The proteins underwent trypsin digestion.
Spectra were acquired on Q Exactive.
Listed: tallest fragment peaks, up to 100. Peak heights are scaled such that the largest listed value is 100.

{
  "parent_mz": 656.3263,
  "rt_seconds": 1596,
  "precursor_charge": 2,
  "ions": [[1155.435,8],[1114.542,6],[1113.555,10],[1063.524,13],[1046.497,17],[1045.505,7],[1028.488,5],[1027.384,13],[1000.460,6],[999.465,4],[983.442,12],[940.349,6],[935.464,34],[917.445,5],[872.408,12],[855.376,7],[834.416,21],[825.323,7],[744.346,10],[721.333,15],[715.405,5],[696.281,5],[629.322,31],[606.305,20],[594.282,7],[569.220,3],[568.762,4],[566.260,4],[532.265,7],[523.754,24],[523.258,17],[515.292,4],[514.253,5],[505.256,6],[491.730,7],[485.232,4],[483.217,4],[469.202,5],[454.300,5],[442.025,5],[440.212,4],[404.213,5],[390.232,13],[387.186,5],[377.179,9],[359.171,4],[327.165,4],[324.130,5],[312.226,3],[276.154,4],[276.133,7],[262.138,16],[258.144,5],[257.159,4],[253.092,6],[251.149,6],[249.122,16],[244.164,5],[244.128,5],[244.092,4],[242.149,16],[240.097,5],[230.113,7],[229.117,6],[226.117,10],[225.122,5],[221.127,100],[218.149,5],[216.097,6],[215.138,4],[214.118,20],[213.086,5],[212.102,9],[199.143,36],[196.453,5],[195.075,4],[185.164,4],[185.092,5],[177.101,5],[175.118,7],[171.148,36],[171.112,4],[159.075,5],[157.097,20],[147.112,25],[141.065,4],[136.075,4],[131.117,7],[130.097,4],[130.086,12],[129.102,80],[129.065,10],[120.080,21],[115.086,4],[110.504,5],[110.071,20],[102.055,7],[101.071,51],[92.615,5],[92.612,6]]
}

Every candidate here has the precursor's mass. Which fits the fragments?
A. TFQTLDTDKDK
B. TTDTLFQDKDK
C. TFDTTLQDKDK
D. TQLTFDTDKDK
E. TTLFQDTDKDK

A: TFQTLDTDKDK. Count the b and y ions that match: 12 for A, 5 for B, 7 for C, 8 for D and 6 for E.

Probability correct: 99%
Peak annotations:
147.112 → y1
262.138 → y2
390.232 → y3
505.256 → y4
606.305 → y5
721.333 → y6
834.416 → y7
935.464 → y8
1063.524 → y9
532.265 → y9++
249.122 → b2
377.179 → b3
129.102 → y1-H2O
130.086 → y1-NH3
244.128 → y2-H2O
917.445 → y8-H2O
1045.505 → y9-H2O
1046.497 → y9-NH3
523.258 → y9-H2O++
523.754 → y9-NH3++
359.171 → b3-H2O
221.127 → a2
101.071 → Q immonium
120.080 → F immonium
Probable co-eluting peptide: VVLQQDPQQEK, 2+, precursor 656.35. Ions: b2 199.143, y2 276.154, b3 312.226, y3 404.213, y5 629.322, y6 744.346, y7 872.408, y8 1000.460, y9 1113.555